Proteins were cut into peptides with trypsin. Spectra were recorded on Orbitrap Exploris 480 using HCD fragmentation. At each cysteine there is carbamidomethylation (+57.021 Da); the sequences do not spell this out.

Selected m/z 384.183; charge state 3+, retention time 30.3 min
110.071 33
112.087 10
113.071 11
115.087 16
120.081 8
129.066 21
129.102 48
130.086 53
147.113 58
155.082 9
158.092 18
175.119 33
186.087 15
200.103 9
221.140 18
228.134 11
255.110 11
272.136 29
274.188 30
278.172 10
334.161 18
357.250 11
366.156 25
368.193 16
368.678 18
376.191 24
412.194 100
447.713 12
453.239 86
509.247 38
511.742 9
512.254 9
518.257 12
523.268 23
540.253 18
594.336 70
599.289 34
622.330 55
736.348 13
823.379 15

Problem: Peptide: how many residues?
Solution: Length: 12 residues.

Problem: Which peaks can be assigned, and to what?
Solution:
imm H 110.07
imm R-NH3 112.09
b2 129.07
a3 158.09
y1 175.12
b3 186.09
GAA internal 200.10
y6^2 368.68
y7^2 412.19
y8^2 447.71
y10^2 511.74
y4 512.25
y11^2 540.25
y5 599.29
y6 736.35
y7 823.38

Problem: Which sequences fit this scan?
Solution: AGGAASHSEHAR (almost certain)

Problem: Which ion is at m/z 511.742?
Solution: Peak m/z 511.742 -> y10^2: the last 10 residues (GAASHSEHAR), charge 2+.